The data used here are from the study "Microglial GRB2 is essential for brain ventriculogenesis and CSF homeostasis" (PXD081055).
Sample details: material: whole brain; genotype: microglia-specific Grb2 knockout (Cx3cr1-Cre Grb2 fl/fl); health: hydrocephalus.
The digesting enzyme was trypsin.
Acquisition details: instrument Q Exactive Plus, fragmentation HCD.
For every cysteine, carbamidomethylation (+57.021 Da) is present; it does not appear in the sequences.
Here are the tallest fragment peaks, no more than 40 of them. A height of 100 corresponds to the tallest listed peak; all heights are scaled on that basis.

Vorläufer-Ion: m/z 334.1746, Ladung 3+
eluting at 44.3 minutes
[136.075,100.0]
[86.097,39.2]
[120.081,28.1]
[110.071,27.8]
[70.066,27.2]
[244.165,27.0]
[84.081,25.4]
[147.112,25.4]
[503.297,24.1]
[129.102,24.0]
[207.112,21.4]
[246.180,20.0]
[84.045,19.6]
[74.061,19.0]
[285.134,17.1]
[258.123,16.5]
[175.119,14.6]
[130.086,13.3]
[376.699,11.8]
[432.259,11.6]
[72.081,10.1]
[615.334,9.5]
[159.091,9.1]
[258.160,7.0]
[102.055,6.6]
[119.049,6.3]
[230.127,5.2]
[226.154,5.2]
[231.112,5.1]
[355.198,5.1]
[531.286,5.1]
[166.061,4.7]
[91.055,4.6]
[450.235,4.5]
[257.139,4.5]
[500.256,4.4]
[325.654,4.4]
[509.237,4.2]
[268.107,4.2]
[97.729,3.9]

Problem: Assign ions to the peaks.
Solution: 147.112 = y1, 74.061 = y1^2, 244.165 = y2, 615.334 = y5, 376.699 = y6^2, 450.235 = y7^2, 129.102 = y1-H2O, 130.086 = y1-NH3, 226.154 = y2-H2O, 355.198 = y3-H2O, 231.112 = b2-H2O, 509.237 = internal HIEE, 70.066 = immonium P, 84.045 = immonium E-H2O, 84.081 = immonium K-NH3, 86.097 = immonium L/I, 102.055 = immonium E, 110.071 = immonium H, 120.081 = immonium F

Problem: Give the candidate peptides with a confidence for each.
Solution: TFHIEEPK
Reliability: 99%

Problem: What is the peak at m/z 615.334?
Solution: The identity of the m/z 615.334 peak is y5: the last 5 residues (IEEPK), charge 1+.

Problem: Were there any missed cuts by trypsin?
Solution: There are none.